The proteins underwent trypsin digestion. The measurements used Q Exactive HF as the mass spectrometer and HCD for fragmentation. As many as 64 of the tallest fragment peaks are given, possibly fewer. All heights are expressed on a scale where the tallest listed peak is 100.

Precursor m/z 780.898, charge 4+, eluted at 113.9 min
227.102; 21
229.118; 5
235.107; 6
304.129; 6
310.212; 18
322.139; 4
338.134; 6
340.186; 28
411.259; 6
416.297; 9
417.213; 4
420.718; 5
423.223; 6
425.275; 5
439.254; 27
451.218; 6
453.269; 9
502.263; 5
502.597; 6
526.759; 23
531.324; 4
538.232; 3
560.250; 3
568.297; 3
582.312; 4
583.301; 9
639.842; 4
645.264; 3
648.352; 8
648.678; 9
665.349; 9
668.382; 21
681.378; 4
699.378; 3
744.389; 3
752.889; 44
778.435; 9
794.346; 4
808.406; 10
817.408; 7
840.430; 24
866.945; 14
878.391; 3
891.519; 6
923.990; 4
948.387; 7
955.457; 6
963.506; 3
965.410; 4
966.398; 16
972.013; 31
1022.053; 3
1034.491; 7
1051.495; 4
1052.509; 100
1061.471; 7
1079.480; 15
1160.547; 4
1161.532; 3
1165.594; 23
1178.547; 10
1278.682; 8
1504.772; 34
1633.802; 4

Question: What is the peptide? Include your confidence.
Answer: YASICQQN[Deamidated]GIVPIVEPEILPDGDHDLKR, probability 0.85

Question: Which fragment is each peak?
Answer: 227.102 EP internal | 229.118 VE internal | 235.107 b2 | 304.129 b3-H2O | 310.212 IVP internal | 322.139 b3 | 340.186 PEI internal | 416.297 y3 | 417.213 b4-H2O | 420.718 y7 2+ | 439.254 PIVE internal | 453.269 PEIL internal | 502.263 y13 3+ | 502.597 y13 3+ 13C | 526.759 y9 2+ | 531.324 y4 | 538.232 b5 | 583.301 y10 2+ | 639.842 y11 2+ | 665.349 PIVEPE internal | 668.382 y5 | 752.889 y13 2+ | 794.346 b7 | 808.406 y14-H2O 2+ | 817.408 y14 2+ | 840.430 y7 | 866.945 y15 2+ | 948.387 b9-H2O | 955.457 y8 | 963.506 y17-NH3 2+ | 966.398 b9 | 972.013 y17 2+ | 1034.491 y9-H2O | 1052.509 y9 | 1061.471 b10-H2O | 1079.480 b10 | 1160.547 b11-H2O | 1161.532 b11-NH3 | 1165.594 y10 | 1178.547 b11 | 1278.682 y11 | 1504.772 y13 | 1633.802 y14